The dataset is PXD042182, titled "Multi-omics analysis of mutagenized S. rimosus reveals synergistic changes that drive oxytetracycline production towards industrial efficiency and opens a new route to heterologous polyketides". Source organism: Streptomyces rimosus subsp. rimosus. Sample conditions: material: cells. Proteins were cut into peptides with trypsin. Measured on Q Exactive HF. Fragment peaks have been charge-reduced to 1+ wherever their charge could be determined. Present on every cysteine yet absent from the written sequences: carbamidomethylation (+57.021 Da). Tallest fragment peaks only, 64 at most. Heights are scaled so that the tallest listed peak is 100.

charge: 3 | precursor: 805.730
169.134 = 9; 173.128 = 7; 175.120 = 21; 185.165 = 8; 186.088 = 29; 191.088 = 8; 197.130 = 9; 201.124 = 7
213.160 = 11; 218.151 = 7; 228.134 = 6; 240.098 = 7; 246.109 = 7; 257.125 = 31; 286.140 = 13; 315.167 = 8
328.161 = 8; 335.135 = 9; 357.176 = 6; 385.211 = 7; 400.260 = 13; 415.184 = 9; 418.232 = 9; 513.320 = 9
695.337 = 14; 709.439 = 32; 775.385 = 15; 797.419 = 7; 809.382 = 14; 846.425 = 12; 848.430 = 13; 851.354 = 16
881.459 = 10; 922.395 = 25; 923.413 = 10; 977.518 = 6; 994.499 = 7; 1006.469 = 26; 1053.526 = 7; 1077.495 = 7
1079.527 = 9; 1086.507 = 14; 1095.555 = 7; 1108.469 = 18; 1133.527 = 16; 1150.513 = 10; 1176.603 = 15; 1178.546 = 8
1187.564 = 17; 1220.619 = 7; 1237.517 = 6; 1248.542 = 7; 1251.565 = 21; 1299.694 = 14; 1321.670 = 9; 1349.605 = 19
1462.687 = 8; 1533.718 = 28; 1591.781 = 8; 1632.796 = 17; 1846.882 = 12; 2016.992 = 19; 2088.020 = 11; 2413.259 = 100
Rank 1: NAAAAGLDVVALTDHDSVGGYAEAK, almost certain
Modifications: none | Monoisotopic mass: 2414.1714 Da | Explained intensity: 31% | Bond coverage: 14 of 24 | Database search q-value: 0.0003 | Taxon: Streptomyces rimosus | Observed mass: 2414.168 Da | Stretches of unproven order: N1-A2, G6-L7, D8-V9, H15-V18, G19-Y21, A22-E23, A24-K25
Assigned peaks: 218.15 = y2 | 418.23 = y4 | 695.34 = y7 | 1133.53 = y11 | 1248.54 = y12 | 1349.61 = y13 | 1462.69 = y14 | 1533.72 = y15 | 1632.80 = y16 | 1846.88 = y18 | 2016.99 = y20 | 2088.02 = y21 | 186.09 = b2 | 257.13 = b3 | 328.16 = b4 | 201.12 = y2-17 | 240.10 = b3-17 | 286.14 = internal-GLD | 357.18 = internal-AGLD | 385.21 = internal-GLDV